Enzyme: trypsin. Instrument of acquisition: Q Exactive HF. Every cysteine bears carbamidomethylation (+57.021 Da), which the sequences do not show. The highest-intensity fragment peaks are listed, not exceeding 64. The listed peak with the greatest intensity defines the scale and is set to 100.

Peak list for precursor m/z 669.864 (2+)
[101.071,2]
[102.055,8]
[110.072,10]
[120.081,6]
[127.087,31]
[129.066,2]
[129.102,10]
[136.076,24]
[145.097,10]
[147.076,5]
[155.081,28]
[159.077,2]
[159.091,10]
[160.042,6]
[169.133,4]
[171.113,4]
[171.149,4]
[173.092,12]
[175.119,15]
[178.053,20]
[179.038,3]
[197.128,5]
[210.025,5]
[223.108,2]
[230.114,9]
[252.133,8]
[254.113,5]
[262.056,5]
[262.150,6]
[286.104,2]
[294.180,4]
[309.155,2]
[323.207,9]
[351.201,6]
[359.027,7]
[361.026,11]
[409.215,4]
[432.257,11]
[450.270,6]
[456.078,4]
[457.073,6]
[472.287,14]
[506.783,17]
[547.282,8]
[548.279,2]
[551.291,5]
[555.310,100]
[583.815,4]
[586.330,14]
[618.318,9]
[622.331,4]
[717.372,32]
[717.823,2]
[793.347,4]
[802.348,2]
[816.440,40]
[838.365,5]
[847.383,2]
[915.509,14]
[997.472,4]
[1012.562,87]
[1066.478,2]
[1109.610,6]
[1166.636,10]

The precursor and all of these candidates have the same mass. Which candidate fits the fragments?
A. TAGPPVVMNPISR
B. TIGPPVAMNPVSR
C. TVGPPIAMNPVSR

TAGPPVVMNPISR (A). Matched ions (b and y): 15 for A, 2 for B and 2 for C.

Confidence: very strong
Matched peaks: y(1) (175.12), y(2) (262.15), y(4) (472.29), y(5) (586.33), y(6) (717.37), y(7) (816.44), y(8) (915.51), y(9) (1012.56), y(9)^2 (506.78), y(10) (1109.61), y(10)^2 (555.31), y(11) (1166.64), y(11)^2 (583.82), b(2) (173.09), b(3) (230.11), b(2)-H2O (155.08), b(4)-H2O (309.16), a(2) (145.10), internal AG-CO (101.07), internal AG (129.07), internal PV-CO (169.13), internal PV (197.13), internal GPP (252.13), internal PPV (294.18), internal GPPV (351.20)